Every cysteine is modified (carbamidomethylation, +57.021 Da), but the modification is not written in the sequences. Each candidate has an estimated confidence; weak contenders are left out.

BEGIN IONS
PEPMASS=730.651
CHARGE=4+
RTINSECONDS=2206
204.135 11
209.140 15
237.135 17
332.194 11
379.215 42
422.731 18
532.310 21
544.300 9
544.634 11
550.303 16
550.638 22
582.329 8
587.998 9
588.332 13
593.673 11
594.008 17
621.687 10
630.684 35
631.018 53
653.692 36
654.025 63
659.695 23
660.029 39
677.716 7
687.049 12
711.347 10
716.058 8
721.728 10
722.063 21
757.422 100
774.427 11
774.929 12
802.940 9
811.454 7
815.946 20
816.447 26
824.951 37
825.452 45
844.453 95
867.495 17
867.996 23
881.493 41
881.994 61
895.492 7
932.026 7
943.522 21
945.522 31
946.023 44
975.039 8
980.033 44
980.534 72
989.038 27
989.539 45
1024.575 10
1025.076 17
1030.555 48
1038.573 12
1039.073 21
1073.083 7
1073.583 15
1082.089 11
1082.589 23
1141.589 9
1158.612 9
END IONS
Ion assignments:
y(2): 204.135
y(3): 332.194
y(5): 532.310
y(7): 757.422
y(7) 2+: 379.215
y(8): 844.453
y(8) 2+: 422.731
y(9): 943.522
y(10): 1030.555
y(11): 1158.612
b(2): 237.135
b(6): 711.347
b(14) 2+: 774.427
b(15) 2+: 824.951
b(15) 3+: 550.303
b(16) 2+: 881.493
b(16) 3+: 587.998
b(17) 2+: 945.522
b(17) 3+: 630.684
b(18) 2+: 989.038
b(18) 3+: 659.695
b(19) 2+: 1038.573
b(20) 2+: 1082.089
b(20) 3+: 721.728
y(11)-NH3: 1141.589
b(15)-H2O 2+: 815.946
b(18)-H2O 2+: 980.033
b(18)-NH3 2+: 980.534
b(20)-H2O 2+: 1073.083
b(20)-NH3 2+: 1073.583
a(2): 209.140
b(15) 3+ isotope: 550.638
b(16) 3+ isotope: 588.332
b(17) 3+ isotope: 631.018
b(18) 3+ isotope: 660.029
b(20) 3+ isotope: 722.063
b(14) 2+ isotope: 774.929
b(15)-H2O 2+ isotope: 816.447
b(15) 2+ isotope: 825.452
b(16) 2+ isotope: 881.994
b(17) 2+ isotope: 946.023
b(18) 2+ isotope: 989.539
b(19) 2+ isotope: 1039.073
b(20) 2+ isotope: 1082.589
Best match: HVYVPDRRSVPAGLTLQSVSPQSLQGK
Match confidence: 90%
Alternative assignments: none
Mods: none
Formula: C128H211N39O39
Calculated monoisotopic mass: 2918.5726 Da
Matched intensity: 81%
Bonds covered: 12 of 26
Precursor neutral mass: 2918.575 Da
Residues whose order the peaks leave open: H1-V2, Y3-D6, R7-L14, P21-Q22, S23-L24, G26-K27

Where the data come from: Species in the dataset: Homo sapiens and Mus musculus. Sample details: genotype: JMJD5 catalytically dead mutant. Cleaved with trypsin. Precursors were fragmented using HCD; instrument: Orbitrap Fusion Lumos.